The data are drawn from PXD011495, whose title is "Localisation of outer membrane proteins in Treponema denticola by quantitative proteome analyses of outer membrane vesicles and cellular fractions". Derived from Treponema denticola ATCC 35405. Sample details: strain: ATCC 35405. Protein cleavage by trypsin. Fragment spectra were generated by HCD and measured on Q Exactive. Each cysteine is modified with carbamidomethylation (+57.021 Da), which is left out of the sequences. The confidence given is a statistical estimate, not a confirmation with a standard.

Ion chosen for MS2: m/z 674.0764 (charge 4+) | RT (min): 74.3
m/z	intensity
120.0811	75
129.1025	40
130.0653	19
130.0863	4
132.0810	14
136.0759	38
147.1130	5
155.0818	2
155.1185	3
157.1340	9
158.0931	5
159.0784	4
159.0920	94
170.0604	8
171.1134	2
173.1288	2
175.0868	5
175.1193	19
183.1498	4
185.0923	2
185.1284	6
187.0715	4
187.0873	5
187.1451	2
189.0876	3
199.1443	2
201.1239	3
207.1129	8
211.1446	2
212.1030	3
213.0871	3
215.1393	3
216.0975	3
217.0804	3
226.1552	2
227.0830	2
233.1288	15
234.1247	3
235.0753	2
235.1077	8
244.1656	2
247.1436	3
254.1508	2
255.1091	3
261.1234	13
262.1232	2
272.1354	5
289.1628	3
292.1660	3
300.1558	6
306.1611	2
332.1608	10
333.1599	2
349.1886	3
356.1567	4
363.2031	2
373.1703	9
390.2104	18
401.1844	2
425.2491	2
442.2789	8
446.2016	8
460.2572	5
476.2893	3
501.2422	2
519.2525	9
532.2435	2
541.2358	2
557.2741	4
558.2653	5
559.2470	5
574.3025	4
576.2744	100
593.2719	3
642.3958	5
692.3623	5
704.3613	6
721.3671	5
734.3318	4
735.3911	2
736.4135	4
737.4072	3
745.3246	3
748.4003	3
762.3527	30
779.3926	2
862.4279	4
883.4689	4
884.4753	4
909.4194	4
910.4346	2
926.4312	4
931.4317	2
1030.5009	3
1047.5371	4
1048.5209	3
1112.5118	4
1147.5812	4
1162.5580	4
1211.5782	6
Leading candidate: KYALTDSM[Oxidation]WVKPYANFWGETNR
Certainty: probable, 90%
Other possibilities: KYALTDSMW[Oxidation]VKPYANFWGETNR - outside chance, 5%
PTMs: oxidation on M8; Precursor mass error: +0.8 ppm; Intensity explained: 70%; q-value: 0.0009; Protein's organism: Treponema denticola; Precursor neutral mass: 2692.276 Da; Specificity: one end was not made by the enzyme; Order not shown by the fragments: K1-Y2, T5-D6, K11-N15
Fragment assignments for the leading candidate: 120.08 = imm. F | 136.08 = imm. Y | 157.13 = internal-AL-CO | 158.09 = y1-NH3 | 159.08 = internal-GE-CO | 159.09 = imm. W | 175.12 = y1 | 185.13 = internal-AL | 187.07 = internal-GE | 187.15 = internal-LT-CO | 189.09 = internal-TD-CO | 207.11 = internal-YA-CO | 215.14 = internal-LT | 216.10 = internal-TN | 217.08 = internal-TD | 226.16 = internal-KP | 233.13 = internal-PY-CO | 235.08 = internal-SM[Oxidation] | 235.11 = internal-YA | 261.12 = internal-PY | 272.14 = y2-NH3 | 289.16 = y2 | 292.17 = b2 | 332.16 = internal-PYA | 363.20 = b3 | 373.17 = y6-NH3(2+) | 390.21 = y3 | 446.20 = internal-PYAN | 460.26 = internal-KPYA | 476.29 = b4 | 501.24 = y4-H2O | 519.25 = y4 | 558.27 = y5-H2O | 559.25 = y5-NH3 | 576.27 = y5 | 593.27 = internal-PYANF | 692.36 = b6 | 745.32 = y6-NH3 | 762.35 = y6 | 779.39 = b7 | 862.43 = b8-CH4SO | 909.42 = y7 | 926.43 = b8 | 1112.51 = b9 | 1147.58 = b10-CH4SO | 1211.58 = b10